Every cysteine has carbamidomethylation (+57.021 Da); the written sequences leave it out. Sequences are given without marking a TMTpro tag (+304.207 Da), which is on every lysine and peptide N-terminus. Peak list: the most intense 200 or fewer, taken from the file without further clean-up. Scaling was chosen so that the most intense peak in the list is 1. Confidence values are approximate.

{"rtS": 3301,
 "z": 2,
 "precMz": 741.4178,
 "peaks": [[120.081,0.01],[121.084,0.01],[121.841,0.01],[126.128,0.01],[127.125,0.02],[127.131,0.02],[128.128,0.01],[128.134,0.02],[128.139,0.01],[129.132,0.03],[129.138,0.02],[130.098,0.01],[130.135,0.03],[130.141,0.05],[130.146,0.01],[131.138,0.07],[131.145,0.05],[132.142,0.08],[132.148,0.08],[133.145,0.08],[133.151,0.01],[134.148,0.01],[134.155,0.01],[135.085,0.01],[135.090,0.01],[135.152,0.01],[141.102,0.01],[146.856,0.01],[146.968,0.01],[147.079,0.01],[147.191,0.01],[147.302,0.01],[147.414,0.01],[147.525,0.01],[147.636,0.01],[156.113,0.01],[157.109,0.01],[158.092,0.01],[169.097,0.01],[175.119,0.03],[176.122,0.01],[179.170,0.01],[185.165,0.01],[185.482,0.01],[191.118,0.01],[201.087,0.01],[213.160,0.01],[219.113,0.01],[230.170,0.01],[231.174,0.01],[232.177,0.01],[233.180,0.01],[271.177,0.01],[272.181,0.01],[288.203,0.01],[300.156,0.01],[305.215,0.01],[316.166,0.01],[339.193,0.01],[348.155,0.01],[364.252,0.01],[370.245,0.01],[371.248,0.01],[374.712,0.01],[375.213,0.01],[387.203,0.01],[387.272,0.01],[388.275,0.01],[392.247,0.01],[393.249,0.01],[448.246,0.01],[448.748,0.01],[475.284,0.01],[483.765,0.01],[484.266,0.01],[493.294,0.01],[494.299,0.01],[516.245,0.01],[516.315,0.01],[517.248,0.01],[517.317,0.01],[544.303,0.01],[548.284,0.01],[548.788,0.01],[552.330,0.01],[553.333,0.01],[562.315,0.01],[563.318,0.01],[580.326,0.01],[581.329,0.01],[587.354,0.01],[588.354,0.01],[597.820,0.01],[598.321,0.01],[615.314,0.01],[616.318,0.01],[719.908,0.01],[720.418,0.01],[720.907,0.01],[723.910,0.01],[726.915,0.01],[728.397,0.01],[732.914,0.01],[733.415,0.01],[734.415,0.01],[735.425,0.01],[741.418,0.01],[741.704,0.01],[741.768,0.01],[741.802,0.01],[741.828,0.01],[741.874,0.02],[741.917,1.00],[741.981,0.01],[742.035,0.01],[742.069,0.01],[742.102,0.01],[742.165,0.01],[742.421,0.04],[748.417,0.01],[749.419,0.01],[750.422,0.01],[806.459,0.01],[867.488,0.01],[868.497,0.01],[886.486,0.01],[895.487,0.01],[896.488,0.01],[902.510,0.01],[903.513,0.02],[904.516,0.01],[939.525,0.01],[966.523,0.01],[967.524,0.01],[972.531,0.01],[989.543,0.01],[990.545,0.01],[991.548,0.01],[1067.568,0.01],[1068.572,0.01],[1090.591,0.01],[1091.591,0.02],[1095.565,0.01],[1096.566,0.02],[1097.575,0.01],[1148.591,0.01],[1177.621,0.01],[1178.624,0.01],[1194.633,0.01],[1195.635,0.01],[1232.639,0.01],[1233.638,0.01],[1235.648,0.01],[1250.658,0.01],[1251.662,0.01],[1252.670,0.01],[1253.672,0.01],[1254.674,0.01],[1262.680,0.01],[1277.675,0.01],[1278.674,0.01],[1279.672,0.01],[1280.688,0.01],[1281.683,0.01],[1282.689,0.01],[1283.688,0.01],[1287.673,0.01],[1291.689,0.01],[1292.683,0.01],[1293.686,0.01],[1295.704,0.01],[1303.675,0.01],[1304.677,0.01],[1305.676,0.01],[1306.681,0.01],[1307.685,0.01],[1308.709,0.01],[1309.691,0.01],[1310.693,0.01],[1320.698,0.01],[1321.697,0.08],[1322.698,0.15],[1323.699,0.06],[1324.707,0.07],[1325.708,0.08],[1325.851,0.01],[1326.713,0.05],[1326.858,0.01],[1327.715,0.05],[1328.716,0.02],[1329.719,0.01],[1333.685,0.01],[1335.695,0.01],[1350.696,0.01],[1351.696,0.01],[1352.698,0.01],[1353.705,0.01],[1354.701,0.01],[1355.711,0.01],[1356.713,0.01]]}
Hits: {"STSPAFAEVLR": 0.99}
Elemental formula: C60[13C]7H109N15[15N]2O20
Mass error: +0.0 ppm
Bonds covered: 9 of 10
Protein's organism: Mus musculus
Precursor neutral mass: 1480.821 Da
Termini: one end was not made by the enzyme
Order not shown by the fragments: P4-A5
Fragment ions:
120.081: imm. F
121.084: imm. F isotope
126.128: reporter ion
127.125: reporter ion
127.131: reporter ion
128.128: reporter ion
128.134: reporter ion
128.139: reporter ion
129.132: reporter ion
129.138: reporter ion
130.135: reporter ion
130.141: reporter ion
130.146: reporter ion
131.138: reporter ion
131.145: reporter ion
132.142: reporter ion
132.148: reporter ion
133.145: reporter ion
133.151: reporter ion
134.148: reporter ion
134.155: reporter ion
135.152: reporter ion
157.109: y1-H2O
158.092: y1-NH3
175.119: y1
176.122: y1 isotope
271.177: y2-NH3
272.181: y2-NH3 isotope
288.203: y2
305.215: cleaved tag
364.252: a1
370.245: y3-NH3
371.248: y3-NH3 isotope
387.272: y3
388.275: y3 isotope
392.247: b1
393.249: b1 isotope
475.284: b2-H2O
493.294: b2
494.299: b2 isotope
516.315: y4
552.330: a3
553.333: a3 isotope
562.315: b3-H2O
563.318: b3-H2O isotope
580.326: b3
581.329: b3 isotope
587.354: y5
588.354: y5 isotope
720.418: a5
734.415: y6
741.418: parent^2
748.417: b5
749.419: b5 isotope
750.422: b5 2nd isotope
867.488: a6
868.497: a6 isotope
895.487: b6
902.510: y8
966.523: b7
989.543: y9
1067.568: a8
1090.591: y10
1095.565: b8
1194.633: b9

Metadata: The sample under study is from Mus musculus. The sample: extract: streptavidin-enriched biotinylated proteins; fraction: fraction 7. Protease used: trypsin. Fragment ions were generated by HCD.